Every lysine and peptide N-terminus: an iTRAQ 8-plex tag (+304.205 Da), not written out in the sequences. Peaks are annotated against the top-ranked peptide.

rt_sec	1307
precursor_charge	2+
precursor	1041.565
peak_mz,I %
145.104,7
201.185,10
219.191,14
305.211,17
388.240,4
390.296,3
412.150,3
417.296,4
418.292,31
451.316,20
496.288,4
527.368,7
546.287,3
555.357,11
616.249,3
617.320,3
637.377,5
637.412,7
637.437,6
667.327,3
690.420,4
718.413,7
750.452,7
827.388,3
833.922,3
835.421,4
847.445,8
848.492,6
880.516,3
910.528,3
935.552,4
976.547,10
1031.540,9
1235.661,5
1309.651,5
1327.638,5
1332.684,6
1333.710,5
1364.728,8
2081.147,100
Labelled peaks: 451.316 is y1 +K; 1364.728 is y9; 418.292 is b1 +I; 555.357 is b2 +H; 718.413 is b3 +Y; 847.445 is b4 +E; 1332.684 is b9; 1031.540 is b6-18; 390.296 is a1; 527.368 is a2; 690.420 is a3; 305.211 is tag ion
Best match: IHYETTGPEIWK
Posterior probability: 0.99
Elemental formula: C83[13C]14H148N22[15N]2O26
Matched intensity: 35%
Backbone bonds with an ion: 6 of 11
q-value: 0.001
Neutral mass: 2081.115 Da
Order not shown by the fragments: T5-E9, I10-W11

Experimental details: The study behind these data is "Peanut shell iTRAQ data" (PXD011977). This one is from Arachis hypogaea. Sample conditions: run type: fraction series; material: shell; extract: high-pH reversed-phase peptide fraction; itraq channels: mixed treatment conditions. The peptides come from proteins digested with trypsin. Analysis was carried out on TripleTOF 5600.